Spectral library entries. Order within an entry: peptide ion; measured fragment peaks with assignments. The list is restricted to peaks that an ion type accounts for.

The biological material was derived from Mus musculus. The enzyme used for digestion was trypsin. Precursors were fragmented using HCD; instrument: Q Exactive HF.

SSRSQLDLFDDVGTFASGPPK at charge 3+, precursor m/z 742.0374
"101.072","8.60" (immonium Q)
"120.081","87.60" (immonium F)
"129.103","18.53" (y1-H2O)
"130.087","14.34" (y1-NH3)
"147.113","21.67" (y1)
"201.124","11.29" (int. LD-CO)
"216.099","9.84" (int. SQ)
"229.118","7.39" (int. LD)
"235.108","6.15" (int. FD-CO)
"244.166","16.11" (y2)
"263.102","8.10" (int. FD)
"341.219","40.04" (y3)
"378.130","22.51" (int. FDD)
"387.691","10.99" (b7²⁺)
"398.240","19.69" (y4)
"444.233","11.57" (b8²⁺)
"485.273","20.48" (y5)
"491.213","6.37" (int. DLFD)
"517.770","6.58" (b9²⁺)
"546.265","9.44" (b5)
"556.310","19.25" (y6)
"642.326","7.43" (b6-NH3)
"659.347","18.04" (b6)
"703.382","21.48" (y7)
"774.375","68.75" (b7)
"804.425","20.84" (y8)
"843.442","20.43" (y9-H2O)
"861.448","100.00" (y9)
"870.423","6.42" (b16²⁺)
"887.460","53.12" (b8)
"960.515","12.92" (y10)
"1034.523","10.79" (b9)
"1075.543","10.76" (y11)
"1190.574","14.77" (y12)
"1191.576","15.20" (y12 iso1)
"1264.584","32.74" (b11)
Conf.: near certain, 99%

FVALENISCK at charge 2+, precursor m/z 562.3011
"120.081","100.00" (immonium F)
"129.102","30.28" (y1-H2O)
"130.086","18.41" (y1-NH3)
"147.113","33.45" (y1)
"219.149","64.49" (a2)
"247.144","19.59" (b2)
"337.154","10.03" (y3)
"693.319","11.97" (y6)
"806.414","15.38" (y7)
"877.446","63.97" (y8)
Conf.: very likely, 90%

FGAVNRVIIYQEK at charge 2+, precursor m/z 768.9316
"101.072","18.13" (immonium Q)
"102.056","7.76" (immonium E)
"120.081","21.47" (immonium F)
"129.102","32.90" (y1-H2O)
"130.086","29.60" (y1-NH3)
"136.076","38.07" (immonium Y)
"147.113","48.14" (y1)
"205.097","10.26" (b2)
"228.134","3.46" (int. GAV)
"258.145","37.26" (y2-H2O)
"276.160","32.85" (y2)
"277.157","4.43" (int. IY)
"292.129","19.31" (int. YQ)
"386.203","23.87" (y3-H2O)
"387.188","28.63" (y3-NH3)
"404.213","15.58" (y3)
"421.172","4.50" (int. YQE)
"429.256","11.17" (b8²⁺)
"485.797","9.27" (b9²⁺)
"567.276","45.15" (y4)
"645.345","11.72" (b6)
"680.364","20.78" (y5)
"695.390","3.28" (y12²⁺)
"695.891","9.75" (b12²⁺)
"744.412","11.20" (b7)
"759.918","14.32" (precursor-H2O²⁺)
"760.417","40.02" (precursor-NH3²⁺)
"793.441","7.91" (y6)
"829.503","12.07" (a8)
"857.498","46.96" (b8)
"942.592","30.87" (a9)
"970.585","100.00" (b9)
"1133.645","57.46" (b10)
"1162.644","4.08" (y9)
"1233.706","17.33" (a11)
"1261.708","50.46" (b11)
"1362.749","13.58" (a12)
"1390.750","36.72" (b12)
Conf.: near certain, 98%